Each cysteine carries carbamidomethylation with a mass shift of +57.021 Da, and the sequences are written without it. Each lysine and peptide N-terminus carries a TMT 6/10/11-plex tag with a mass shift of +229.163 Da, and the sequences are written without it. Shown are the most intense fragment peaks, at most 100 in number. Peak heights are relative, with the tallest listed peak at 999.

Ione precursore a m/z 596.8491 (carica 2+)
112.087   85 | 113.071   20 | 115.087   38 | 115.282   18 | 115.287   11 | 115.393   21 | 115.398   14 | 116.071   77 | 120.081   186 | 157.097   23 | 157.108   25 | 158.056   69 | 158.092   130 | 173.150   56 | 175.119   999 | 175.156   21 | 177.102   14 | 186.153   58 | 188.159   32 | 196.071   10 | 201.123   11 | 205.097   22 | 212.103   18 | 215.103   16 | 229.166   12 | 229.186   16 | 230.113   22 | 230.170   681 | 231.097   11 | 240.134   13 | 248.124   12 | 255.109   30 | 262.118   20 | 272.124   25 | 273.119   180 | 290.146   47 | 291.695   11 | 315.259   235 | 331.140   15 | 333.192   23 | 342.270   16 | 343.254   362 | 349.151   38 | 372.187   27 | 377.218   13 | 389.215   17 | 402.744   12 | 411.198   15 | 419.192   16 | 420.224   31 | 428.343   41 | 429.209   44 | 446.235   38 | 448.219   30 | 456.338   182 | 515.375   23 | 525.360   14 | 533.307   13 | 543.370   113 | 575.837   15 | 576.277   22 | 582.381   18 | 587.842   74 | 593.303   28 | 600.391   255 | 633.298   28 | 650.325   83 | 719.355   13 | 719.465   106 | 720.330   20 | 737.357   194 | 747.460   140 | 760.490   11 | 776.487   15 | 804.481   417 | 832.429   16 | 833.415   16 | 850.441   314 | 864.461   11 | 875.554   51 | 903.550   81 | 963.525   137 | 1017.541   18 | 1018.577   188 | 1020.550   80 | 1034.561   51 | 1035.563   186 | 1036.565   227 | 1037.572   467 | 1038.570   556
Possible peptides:
1. LLSGFGVDR - confident
PTMs: only the fixed ones
Formula: C51[13C]4H90N13[15N]O15
Monoisotopic mass: 1191.6815 Da
Precursor mass error: +1.8 ppm
Intensity explained: 69%
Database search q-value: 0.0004
Source protein: Tensin 1 (Tns1, A0A8I6A656)
Residues: 616-624
Organism: Rattus norvegicus
Residues whose order the peaks leave open: none
Explained peaks: immonium R-NH3 (112.087), immonium F (120.081), internal GV (157.097), y1-H2O (157.108), y1-NH3 (158.092), y1 (175.119), internal GF-CO (177.102), internal LS (201.123), internal GF (205.097), internal VD (215.103), intact tag (230.170), internal GFG (262.118), internal GVD (272.124), y2-NH3 (273.119), y2 (290.146), a1 (315.259), b1 (343.254), internal SGFG (349.151), y3-NH3 (372.187), y3 (389.215), internal FGVD (419.192), a2 (428.343), y4-NH3 (429.209), y4 (446.235), b2 (456.338), a3 (515.375), b3-H2O (525.360), b3 (543.370), y5-NH3 (576.277), b4-H2O (582.381), precursor-H2O²⁺ (587.842), y5 (593.303), b4 (600.391), y6-NH3 (633.298), y6 (650.325), a5 (719.465), y7-NH3 (720.330), y7 (737.357), b5 (747.460), a6 (776.487), b6 (804.481), y8-H2O (832.429), y8-NH3 (833.415), y8 (850.441), a7 (875.554), b7 (903.550), b8 (1018.577)

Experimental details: Biological source: Rattus norvegicus. Protease: trypsin. How were the spectra acquired? On Q Exactive, using HCD.